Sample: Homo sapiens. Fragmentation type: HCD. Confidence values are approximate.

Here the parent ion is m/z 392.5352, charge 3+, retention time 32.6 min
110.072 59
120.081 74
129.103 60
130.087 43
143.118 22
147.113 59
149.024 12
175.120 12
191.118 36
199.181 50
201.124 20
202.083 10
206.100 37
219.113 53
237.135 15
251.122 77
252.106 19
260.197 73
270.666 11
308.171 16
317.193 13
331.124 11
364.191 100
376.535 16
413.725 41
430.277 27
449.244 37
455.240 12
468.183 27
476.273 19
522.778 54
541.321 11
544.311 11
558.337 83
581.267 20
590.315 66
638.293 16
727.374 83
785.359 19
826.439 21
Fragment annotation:
- 147.113: y1
- 260.197: y2
- 476.273: y4
- 590.315: y5
- 727.374: y6
- 364.191: y6^2
- 826.439: y7
- 413.725: y7^2
- 449.244: y8^2
- 522.778: y9^2
- 129.103: y1-H2O
- 130.087: y1-NH3
- 251.122: a2
- 191.118: int. FA-CO
- 202.083: int. NS
- 219.113: int. FA
- 237.135: int. VH
- 308.171: int. AVH
- 331.124: int. NSQ(deam)
- 455.240: int. FAVH
- 468.183: int. HNSQ(deam)
- 110.072: immonium H
- 120.081: immonium F
Putative peptide: MFAVHNSQ(deam)LK
Confidence in the match: good
PTMs: deamidation on Q8
Error: +2.8 ppm
Intensity explained: 72%
Taxon: Homo sapiens